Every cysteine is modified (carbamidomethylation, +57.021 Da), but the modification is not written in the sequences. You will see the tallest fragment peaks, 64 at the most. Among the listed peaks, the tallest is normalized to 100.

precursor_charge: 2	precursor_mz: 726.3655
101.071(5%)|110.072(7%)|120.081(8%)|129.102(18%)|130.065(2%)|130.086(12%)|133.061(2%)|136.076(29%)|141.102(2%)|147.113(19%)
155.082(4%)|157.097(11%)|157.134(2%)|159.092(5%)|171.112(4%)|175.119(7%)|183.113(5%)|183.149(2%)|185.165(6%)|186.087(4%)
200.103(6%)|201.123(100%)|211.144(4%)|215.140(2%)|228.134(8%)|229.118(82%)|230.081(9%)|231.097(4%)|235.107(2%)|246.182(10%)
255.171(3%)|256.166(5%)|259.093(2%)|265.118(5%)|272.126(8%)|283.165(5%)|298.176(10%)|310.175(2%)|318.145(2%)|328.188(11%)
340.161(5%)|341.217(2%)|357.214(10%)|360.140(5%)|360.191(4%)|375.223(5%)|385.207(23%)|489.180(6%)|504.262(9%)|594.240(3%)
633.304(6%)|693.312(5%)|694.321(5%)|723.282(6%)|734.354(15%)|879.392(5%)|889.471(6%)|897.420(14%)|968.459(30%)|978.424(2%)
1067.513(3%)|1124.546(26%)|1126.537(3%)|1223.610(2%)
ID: DLVGVAYTEEEVK
Estimated probability: 99%
Elemental formula: C64H102N14O24
Precursor mass error: -1.9 ppm
Explained intensity: 75%
Bonds covered: 11 of 12
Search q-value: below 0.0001
Neutral mass: 1450.716 Da
Order taken from the database: D1-L2
Marked peaks:
a2 201.123
b2 229.118
y8 968.459
Imm-Y 136.076
y10 1124.546
b4 385.207
y1 147.113
y1-18 129.102
y6 734.354
y7 897.420
y1-17 130.086
int VG 157.097
b3 328.188
y2 246.182
y3-18 357.214
y4 504.262
int GVA 228.134
y5 633.304
int TEEE 489.180
y3 375.223
int YT 265.118
int VGV 256.166
int TEE 360.140
int VA 171.112
int TE 231.097
y9 1067.513
int AY 235.107
b3-18 310.175
int EE 259.093
y11 1223.610

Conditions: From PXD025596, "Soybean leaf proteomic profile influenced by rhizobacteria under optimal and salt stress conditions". The biological material was derived from Glycine max. Conditions of this sample: material: leaf; setting: growth chamber, vermiculite; time: 28 days after planting. Digested with trypsin. Analysis was carried out on Q Exactive HF.